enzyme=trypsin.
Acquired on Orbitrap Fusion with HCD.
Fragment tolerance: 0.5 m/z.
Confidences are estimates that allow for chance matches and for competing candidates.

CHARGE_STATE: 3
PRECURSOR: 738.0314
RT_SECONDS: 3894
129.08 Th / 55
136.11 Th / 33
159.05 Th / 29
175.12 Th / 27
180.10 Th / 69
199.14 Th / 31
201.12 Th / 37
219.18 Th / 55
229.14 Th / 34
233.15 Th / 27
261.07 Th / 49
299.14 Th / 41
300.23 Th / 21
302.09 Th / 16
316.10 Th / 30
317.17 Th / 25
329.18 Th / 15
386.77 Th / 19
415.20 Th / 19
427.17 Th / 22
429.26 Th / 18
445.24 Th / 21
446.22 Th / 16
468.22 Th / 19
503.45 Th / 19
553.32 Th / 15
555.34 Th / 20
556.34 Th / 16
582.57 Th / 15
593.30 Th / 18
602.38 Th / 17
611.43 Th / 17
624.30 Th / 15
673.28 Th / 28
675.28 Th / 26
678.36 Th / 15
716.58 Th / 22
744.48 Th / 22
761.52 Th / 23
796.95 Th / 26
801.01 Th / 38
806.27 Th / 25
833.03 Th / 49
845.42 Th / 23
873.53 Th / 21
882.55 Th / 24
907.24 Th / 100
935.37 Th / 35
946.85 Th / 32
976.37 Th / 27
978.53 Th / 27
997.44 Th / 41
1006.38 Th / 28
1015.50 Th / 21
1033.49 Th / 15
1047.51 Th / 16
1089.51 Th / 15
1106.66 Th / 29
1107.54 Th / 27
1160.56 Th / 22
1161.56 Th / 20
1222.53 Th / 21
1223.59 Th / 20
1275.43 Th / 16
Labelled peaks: {"y1-H2O+": 129.08, "b2+": 261.07, "y3-H2O+": 299.14, "b8+": 935.37, "Y immonium": 136.11, "y3++": 159.05, "b9+": 1006.38, "y9+": 978.53, "a2+": 233.15, "y18++": 976.37, "b6+": 675.28, "y3+": 317.17, "b14++": 761.52, "y4+": 445.24, "b19++": 1033.49, "y10-H2O+": 1089.51, "b10++": 553.32}
Peptide: IM(ox)LDGEPYAVEASEFVKP(ox)GK
Chance of being right: 70%
Neutral mass: 2211.072 Da